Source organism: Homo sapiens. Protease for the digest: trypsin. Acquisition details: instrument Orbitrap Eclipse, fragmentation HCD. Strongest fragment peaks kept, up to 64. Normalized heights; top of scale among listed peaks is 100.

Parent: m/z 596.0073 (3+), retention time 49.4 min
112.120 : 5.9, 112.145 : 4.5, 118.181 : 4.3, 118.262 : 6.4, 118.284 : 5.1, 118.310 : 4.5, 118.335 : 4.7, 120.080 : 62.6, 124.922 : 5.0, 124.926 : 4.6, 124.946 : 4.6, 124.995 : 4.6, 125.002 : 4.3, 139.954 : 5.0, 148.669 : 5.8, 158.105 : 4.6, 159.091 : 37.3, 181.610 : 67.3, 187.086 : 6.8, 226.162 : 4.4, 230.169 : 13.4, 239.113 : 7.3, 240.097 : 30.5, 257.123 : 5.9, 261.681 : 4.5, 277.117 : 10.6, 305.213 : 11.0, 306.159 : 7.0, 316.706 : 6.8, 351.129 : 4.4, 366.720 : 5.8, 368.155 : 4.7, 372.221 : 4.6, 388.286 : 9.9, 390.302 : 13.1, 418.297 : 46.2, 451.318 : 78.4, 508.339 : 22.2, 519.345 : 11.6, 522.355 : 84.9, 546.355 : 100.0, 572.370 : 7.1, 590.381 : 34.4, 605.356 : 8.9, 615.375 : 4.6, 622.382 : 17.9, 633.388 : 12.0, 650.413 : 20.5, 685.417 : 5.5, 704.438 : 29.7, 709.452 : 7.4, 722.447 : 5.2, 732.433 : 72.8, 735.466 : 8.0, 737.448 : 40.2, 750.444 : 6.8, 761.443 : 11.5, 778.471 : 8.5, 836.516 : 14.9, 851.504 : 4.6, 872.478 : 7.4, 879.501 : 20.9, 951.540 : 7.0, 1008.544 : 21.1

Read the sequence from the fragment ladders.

The precursor's neutral mass is 1785.000 Da, given m/z 596.0073 and charge 3+.

Reading the y ions from the C-terminus, with water plus a proton (19.018) as the start:
y1 451.318: +432.300 = K(+304.21)
y2 522.355: +71.037 = A
y3 650.413: +128.058 = Q
y4 778.471: +128.058 = Q
What is left from the last y ion to MH+: 1007.54 = a gap of unknown composition

b ladder from the N-terminus, baseline proton = 1.007:
b1 418.297: +417.290 = L/I with the terminal +304.21
b2 546.355: +128.058 = Q
b3 732.433: +186.078 = W
b4 879.501: +147.068 = F
b5 1008.544: +129.043 = E

The matched sequence, (tmtpro)-LQWFEQQAK(tmtpro), has a theoretical mass of 1785.007 Da. The masses do not tell L from I, so that choice is not read from the ladders.

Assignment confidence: 99%
Fragment ions: 451.318 = y1 +K(tmtpro), 226.162 = y1++, 522.355 = y2 +A, 261.681 = y2++, 650.413 = y3 +Q, 778.471 = y4 +Q, 418.297 = b1 +(tmtpro)-L, 546.355 = b2 +Q, 732.433 = b3 +W, 879.501 = b4 +F, 1008.544 = b5 +E, 633.388 = y3-NH3, 761.443 = y4-NH3, 390.302 = a1, 704.438 = a3, 851.504 = a4, 257.123 = int. QQ, 277.117 = int. FE, 120.080 = immonium F, 159.091 = immonium W, 305.213 = intact tag